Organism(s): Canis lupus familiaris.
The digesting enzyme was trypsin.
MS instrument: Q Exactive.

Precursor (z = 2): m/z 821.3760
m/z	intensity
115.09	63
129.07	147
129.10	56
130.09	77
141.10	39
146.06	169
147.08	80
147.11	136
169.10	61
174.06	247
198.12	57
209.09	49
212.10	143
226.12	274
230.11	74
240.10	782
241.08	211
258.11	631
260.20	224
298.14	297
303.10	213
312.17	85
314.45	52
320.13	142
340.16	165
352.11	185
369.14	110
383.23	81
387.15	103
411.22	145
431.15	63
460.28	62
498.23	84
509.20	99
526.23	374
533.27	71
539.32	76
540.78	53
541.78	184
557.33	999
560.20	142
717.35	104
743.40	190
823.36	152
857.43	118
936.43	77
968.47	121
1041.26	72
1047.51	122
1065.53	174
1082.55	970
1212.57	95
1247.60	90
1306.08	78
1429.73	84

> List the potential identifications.
(ac)-MEQEPQNGEPAEIK
Est. probability: 0.99

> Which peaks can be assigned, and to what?
| m/z | ion |
|---|---|
| 557.33 | y5 |
| 1082.55 | y10 |
| 240.10 | internal-EQ-H2O |
| 258.11 | internal-EQ |
| 526.23 | internal-PQNGE |
| 298.14 | internal-EPA |
| 226.12 | internal-PQ |
| 174.06 | b1 |
| 260.20 | y2 |
| 303.10 | b2 |
| 743.40 | y7 |
| 541.78 | y10^2+ |
| 1065.53 | y10-NH3 |
| 146.06 | a1 |
| 340.16 | internal-PQN |
| 411.22 | internal-PAEI |
| 560.20 | b4 |
| 147.11 | y1 |
| 968.47 | y9-NH3 |
| 857.43 | y8 |
| 369.14 | internal-EQE-H2O |
| 387.15 | internal-EQE |
| 130.09 | y1-NH3 |
| 539.32 | y5-H2O |
| 230.11 | internal-EQ-CO |
| 533.27 | y10-NH3^2+ |
| 431.15 | b3 |
| 460.28 | y4 |
| 169.10 | internal-PA |
| 198.12 | internal-PQ-CO |
| 129.10 | y1-H2O |
| 141.10 | internal-PA-CO |

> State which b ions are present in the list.
b1, b2, b3 and b4.

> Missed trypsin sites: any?
The peptide contains none.